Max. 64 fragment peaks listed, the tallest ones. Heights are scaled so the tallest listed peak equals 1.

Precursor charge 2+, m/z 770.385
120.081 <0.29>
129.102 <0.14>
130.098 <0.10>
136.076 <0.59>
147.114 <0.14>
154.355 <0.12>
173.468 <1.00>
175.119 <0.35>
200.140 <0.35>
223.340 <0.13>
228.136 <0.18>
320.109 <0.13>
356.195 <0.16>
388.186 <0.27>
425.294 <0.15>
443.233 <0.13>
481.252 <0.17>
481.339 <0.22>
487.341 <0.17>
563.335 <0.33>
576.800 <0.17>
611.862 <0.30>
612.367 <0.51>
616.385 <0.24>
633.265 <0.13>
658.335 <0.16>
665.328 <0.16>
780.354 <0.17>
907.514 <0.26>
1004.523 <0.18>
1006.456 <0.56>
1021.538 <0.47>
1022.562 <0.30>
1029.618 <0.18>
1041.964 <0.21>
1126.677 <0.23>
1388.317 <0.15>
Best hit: (pyro)-QLYMNYQEALKR
Match confidence: 99%
Modified residues: cyclisation to pyroglutamate on the N-terminus | Theoretical neutral mass: 1538.7551 Da | Share of listed intensity explained: 32% | Bond coverage: 7 of 11 | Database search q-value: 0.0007 | From protein: Ras-associated and pleckstrin homology domains-containing protein 1 (RAPH1, Q70E73) | Order taken from the database: Q1-L2, Y6-Q7, A9-K11
Interpreted peaks: 175.119 -> y1+ +R, 487.341 -> y4+ +ALK, 616.385 -> y5+ +E, 907.514 -> y7+ +YQ, 1021.538 -> y8+ +N, 576.800 -> y9++ +M, 658.335 -> y10++ +Y, 388.186 -> b3+ +(pyro)-QLY, 633.265 -> b5+ +MN, 1004.523 -> y8-NH3+, 136.076 -> imm. Y

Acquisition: The biological material was derived from Homo sapiens. The sample: material: immortalized podocytes, streptavidin pulldown; treatment: BioID bait Rac1; genotype: nucleotide-free mutant. Proteins were digested with trypsin. Spectra were acquired on Orbitrap Fusion.